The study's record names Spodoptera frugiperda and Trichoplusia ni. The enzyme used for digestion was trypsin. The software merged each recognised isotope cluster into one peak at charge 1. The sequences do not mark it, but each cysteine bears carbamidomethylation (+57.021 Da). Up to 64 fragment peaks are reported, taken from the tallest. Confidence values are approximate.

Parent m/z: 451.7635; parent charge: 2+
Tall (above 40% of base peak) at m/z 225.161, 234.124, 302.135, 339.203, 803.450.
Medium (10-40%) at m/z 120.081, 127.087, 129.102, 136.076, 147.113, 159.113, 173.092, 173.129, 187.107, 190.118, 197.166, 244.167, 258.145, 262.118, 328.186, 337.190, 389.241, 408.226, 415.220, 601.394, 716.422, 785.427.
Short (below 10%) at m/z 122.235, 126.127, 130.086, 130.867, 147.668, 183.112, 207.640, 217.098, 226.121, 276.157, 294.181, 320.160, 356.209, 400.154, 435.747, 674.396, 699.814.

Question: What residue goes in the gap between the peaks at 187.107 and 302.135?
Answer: Spacing 115.028 -> aspartate (D), residue mass 115.027.

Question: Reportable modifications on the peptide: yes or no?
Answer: Nope.

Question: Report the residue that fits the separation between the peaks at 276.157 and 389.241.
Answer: The step is 113.084; leucine or isoleucine (L/I) has residue mass 113.084 and matches it.

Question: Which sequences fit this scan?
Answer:
1. VSDVIIEK, 0.99

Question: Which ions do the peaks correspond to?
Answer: [(147.113, "y1"), (276.157, "y2"), (389.241, "y3"), (601.394, "y5"), (716.422, "y6"), (803.450, "y7"), (187.107, "b2"), (302.135, "b3"), (129.102, "y1-18"), (130.086, "y1-17"), (258.145, "y2-18"), (159.113, "a2"), (328.186, "internal-DVI"), (415.220, "internal-SDVI")]